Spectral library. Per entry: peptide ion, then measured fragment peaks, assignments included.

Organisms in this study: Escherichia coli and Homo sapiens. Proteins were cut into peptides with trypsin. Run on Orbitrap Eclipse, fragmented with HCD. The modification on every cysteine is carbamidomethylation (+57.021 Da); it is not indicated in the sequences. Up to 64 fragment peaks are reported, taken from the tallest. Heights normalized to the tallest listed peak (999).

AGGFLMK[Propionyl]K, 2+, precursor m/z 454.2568
84.044	50	?
84.081	322	imm. K-NH3
86.096	674	imm. L/I
101.071	260	a2
104.053	92	imm. M
110.071	82	?
113.071	57	?
120.081	999	imm. F
129.066	459	b2
129.102	245	y1-H2O
130.086	155	y1-NH3
136.076	184	?
140.107	653	?
141.066	88	?
143.118	82	?
147.113	303	y1
157.097	56	?
157.134	91	?
159.092	77	?
171.149	150	?
173.128	43	?
175.119	140	?
177.102	416	internal-GF-CO
186.087	256	b3
199.144	62	?
199.181	100	?
200.139	43	?
205.097	112	internal-GF
217.137	41	?
233.165	117	internal-FL-CO
234.124	58	?
260.197	42	?
261.160	56	internal-FL
262.119	150	internal-GGF
305.161	334	a4
313.224	83	y2-H2O
316.169	249	internal-MK[Propionyl]
318.181	103	internal-GFL
331.234	832	y2
333.156	74	b4
347.207	51	?
361.717	61	y5^2+
375.203	75	internal-GGFL
405.213	64	?
410.720	50	?
418.245	66	?
429.253	191	internal-LMK[Propionyl]
437.214	40	?
462.275	831	y3
498.239	52	?
506.243	41	?
510.267	43	?
548.355	42	?
575.358	841	y4
597.245	87	?
619.323	48	?
677.397	85	?
682.359	126	?
710.328	232	?
722.426	144	y5
723.377	104	?
779.447	245	y6
795.442	62	?
836.468	323	y7
Chance of being right: 90%